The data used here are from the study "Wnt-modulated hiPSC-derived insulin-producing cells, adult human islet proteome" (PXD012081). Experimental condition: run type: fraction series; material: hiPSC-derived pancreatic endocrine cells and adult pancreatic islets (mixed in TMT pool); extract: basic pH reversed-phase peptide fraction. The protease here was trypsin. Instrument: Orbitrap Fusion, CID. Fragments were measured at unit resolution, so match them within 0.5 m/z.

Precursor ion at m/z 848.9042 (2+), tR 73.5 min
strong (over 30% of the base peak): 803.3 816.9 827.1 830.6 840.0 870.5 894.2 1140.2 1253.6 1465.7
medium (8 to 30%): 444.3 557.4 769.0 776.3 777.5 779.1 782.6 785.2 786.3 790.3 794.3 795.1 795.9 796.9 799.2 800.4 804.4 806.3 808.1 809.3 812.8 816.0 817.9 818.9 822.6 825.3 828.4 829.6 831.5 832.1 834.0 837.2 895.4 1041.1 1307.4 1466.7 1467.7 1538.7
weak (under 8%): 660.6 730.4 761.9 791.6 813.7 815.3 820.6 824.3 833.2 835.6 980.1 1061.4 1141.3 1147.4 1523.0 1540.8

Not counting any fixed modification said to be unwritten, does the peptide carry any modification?
Yes. The peptide carries the following: a TMT 6/10/11-plex tag on the N-terminus, carbamidomethylation on C1 and carbamidomethylation on C2.

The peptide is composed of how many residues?
12 residues.

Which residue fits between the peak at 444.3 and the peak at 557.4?
It works out to 113.1, which fits leucine or isoleucine (L/I) (residue mass 113.1).

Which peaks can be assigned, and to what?
y4+ (444.3) | y5+ (557.4) | b4+ (779.1) | y7-NH3+ (786.3) | y7+ (803.3) | y7+ 13C (804.4) | p-H2O++ (840.0) | b5+ (894.2) | b5+ 13C (895.4) | b7+ (1140.2) | b7+ 13C (1141.3) | y10+ (1147.4) | b8+ (1253.6) | y11+ (1307.4) | b10+ (1465.7) | b10+ 13C (1466.7)

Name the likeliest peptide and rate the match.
{"[+229.1629]-C[+57.0215]C[+57.0215]TQDFVLPDGR": 0.99}

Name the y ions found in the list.
y4, y5, y7, y10 and y11.

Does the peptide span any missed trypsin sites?
It has none.

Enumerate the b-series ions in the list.
b4, b5, b7, b8 and b10.